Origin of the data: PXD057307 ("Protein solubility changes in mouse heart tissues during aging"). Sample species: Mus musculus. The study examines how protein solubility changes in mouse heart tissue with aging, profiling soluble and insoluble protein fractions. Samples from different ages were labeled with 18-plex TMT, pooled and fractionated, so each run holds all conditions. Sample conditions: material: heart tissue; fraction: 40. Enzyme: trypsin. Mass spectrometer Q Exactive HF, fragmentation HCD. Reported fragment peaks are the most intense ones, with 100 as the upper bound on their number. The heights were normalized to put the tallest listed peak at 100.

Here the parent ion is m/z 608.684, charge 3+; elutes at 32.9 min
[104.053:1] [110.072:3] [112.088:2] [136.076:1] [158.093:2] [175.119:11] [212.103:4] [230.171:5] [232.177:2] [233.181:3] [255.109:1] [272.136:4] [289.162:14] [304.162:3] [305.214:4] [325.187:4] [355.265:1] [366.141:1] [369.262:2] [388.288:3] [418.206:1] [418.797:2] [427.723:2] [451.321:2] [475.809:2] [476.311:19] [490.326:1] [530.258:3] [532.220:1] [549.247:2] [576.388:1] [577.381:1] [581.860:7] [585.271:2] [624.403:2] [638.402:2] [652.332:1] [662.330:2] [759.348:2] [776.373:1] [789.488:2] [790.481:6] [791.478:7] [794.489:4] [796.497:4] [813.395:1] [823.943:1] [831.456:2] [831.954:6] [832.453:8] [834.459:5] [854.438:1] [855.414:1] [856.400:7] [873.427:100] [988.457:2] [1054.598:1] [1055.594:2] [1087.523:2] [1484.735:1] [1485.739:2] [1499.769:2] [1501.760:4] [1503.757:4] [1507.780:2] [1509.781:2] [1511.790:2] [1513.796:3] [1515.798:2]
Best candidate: (tmtpro)-K(tmtpro)VDPNLMENR
Reliability: secure
Mods: a TMTpro tag on the N-terminus and a TMTpro tag on K1
Explained intensity: 64%
Cleavages seen: 9 of 9
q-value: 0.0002
Source protein: Platelet endothelial cell adhesion molecule (Pecam1, Q08481)
Neutral mass: 1823.030 Da
Stretches of unproven order: none
Labelled peaks:
m/z 175.119: y_1
m/z 289.162: y_2
m/z 418.206: y_3
m/z 549.247: y_4
m/z 662.330: y_5
m/z 776.373: y_6
m/z 873.427: y_7
m/z 988.457: y_8
m/z 1087.523: y_9
m/z 369.262: b_1++
m/z 418.797: b_2++
m/z 476.311: b_3++
m/z 581.860: b_5++
m/z 638.402: b_6++
m/z 158.093: y_1-NH3
m/z 272.136: y_2-NH3
m/z 532.220: y_4-NH3
m/z 759.348: y_6-NH3
m/z 855.414: y_7-H2O
m/z 856.400: y_7-NH3
m/z 212.103: int. PN
m/z 325.187: int. PNL
m/z 585.271: int. PNLME
m/z 104.053: M immonium
m/z 112.088: R-NH3 immonium
m/z 305.214: intact tag